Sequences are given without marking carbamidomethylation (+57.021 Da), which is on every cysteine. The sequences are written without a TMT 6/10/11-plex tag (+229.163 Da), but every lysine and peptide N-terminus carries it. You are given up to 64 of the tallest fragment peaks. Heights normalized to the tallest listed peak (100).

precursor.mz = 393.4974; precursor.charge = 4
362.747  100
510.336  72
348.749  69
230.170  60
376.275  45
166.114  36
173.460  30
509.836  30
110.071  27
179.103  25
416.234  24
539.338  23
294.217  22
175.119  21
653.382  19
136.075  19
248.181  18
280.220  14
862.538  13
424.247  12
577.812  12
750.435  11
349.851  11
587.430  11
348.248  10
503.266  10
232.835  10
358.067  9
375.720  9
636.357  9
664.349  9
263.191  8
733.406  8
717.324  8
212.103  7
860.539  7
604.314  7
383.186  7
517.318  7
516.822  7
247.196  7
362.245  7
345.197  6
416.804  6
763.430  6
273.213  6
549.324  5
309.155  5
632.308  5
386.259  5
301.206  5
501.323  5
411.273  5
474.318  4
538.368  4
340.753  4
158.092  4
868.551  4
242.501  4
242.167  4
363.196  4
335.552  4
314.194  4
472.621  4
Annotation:
110.071	immonium H
136.075	immonium Y
230.170	cleaved tag
242.167	b2+++
294.217	b1++
309.155	internal PPN
362.747	b2++
375.720	y4++
376.275	y1
411.273	b3++
424.247	y5++
516.822	b5++
539.338	y2
587.430	b1
636.357	y3-NH3
653.382	y3
733.406	y4-NH3
750.435	y4
Putative peptide: KHPPNYK - 99%
Mods: only the fixed ones
Calculated mass: 1569.9600 Da
Mass error: +0.3 ppm
Matched intensity: 41%
Protein: Intermembrane lipid transfer protein VPS13A (VPS13A, Q96RL7)

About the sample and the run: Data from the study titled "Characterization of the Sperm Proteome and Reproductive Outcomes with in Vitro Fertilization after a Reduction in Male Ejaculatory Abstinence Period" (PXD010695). This sample is of Homo sapiens origin. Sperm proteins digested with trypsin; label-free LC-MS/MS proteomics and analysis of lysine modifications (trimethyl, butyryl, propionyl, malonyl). Digestion: trypsin. Spectra from Orbitrap Fusion, fragmentation method HCD.